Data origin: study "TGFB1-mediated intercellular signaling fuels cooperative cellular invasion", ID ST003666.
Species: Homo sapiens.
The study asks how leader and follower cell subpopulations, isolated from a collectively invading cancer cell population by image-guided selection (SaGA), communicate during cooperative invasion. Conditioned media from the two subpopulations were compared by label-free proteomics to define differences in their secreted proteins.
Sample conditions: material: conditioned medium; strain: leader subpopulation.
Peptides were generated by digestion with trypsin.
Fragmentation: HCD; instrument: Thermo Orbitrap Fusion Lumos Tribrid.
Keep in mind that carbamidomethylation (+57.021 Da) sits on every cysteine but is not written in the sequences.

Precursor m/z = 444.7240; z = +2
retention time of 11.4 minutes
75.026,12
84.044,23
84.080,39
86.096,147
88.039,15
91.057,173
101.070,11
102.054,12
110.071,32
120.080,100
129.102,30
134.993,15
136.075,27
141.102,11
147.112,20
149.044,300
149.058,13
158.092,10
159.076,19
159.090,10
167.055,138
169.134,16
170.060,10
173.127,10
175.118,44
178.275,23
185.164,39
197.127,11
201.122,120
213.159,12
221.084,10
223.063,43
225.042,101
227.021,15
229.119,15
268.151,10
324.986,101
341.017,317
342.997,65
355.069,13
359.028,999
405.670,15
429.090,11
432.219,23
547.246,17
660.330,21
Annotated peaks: y1 at 175.118; y3 at 432.219; y4 at 547.246; y5 at 660.330; b2 at 229.119; y1-NH3 at 158.092; a1 at 88.039; a2 at 201.122; imm. E-H2O at 84.044; imm. L/I at 86.096; imm. Q at 101.070; imm. E at 102.054
Call: DILDQER - 0.55
Observed mass: 887.433 Da